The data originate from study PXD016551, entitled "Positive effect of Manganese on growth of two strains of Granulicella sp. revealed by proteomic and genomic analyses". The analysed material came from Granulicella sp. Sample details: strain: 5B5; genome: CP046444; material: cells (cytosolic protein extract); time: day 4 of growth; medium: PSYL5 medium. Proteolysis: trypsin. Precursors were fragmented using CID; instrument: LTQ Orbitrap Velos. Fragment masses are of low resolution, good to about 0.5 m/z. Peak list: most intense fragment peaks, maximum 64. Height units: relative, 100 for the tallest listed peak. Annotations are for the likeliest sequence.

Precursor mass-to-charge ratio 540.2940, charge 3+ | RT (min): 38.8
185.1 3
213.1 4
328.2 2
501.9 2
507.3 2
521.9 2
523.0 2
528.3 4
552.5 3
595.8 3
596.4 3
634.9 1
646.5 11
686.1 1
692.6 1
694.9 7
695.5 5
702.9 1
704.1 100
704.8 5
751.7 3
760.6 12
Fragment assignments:
| m/z | ion |
|---|---|
| 552.5 | y(10)++ |
| 595.8 | y(11)++ |
| 646.5 | y(12)++ |
| 704.1 | y(13)++ |
| 760.6 | y(14)++ |
| 213.1 | b(2) |
| 328.2 | b(3) |
| 694.9 | y(13)-H2O++ |
| 185.1 | a(2) |
Putative peptide: VLDTSTGEIVETAKR [confident, 99%]
Modifications: none
Chemical formula: C68H119N19O26
Mass error: +1.7 ppm
Explained intensity: 82%
Bonds covered: 5 of 14
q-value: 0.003
Protein match: Small ribosomal subunit protein uS10 (rpsJ, A0A7W7ZB47)
Order not shown by the fragments: T6-R15